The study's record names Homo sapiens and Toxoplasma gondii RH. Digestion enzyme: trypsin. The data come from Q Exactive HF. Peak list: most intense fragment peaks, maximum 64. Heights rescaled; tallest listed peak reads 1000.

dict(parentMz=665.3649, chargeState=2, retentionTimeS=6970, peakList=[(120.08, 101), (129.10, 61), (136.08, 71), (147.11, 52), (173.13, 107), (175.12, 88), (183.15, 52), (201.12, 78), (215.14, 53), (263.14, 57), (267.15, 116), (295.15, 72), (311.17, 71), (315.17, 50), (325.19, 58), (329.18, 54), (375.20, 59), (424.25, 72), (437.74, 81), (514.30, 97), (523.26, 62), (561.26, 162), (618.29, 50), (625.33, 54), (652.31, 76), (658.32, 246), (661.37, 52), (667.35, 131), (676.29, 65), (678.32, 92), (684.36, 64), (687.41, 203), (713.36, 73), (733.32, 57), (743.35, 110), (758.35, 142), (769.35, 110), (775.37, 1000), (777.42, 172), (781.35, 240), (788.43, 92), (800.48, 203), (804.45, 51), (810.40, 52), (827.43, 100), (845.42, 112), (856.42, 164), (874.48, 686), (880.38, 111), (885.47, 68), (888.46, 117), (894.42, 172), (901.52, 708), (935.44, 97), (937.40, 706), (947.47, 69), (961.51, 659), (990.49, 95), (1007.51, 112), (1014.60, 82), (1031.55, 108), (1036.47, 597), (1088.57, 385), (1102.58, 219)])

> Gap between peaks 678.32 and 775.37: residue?
gap=97.05; residue=proline (P); residue mass=97.05

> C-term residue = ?
Residue: arginine (R).

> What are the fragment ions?
| m/z | ion |
|---|---|
| 175.12 | y1 +R |
| 678.32 | y6 |
| 775.37 | y7 +P |
| 888.46 | y8 +I |
| 1088.57 | y10 +SL |
| 758.35 | y7-NH3 |
| 311.17 | b3-H2O |
| 424.25 | b4-H2O |
| 136.08 | immonium Y |

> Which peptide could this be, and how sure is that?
{"QISLIPPGYEGR": "very strong, 99%"}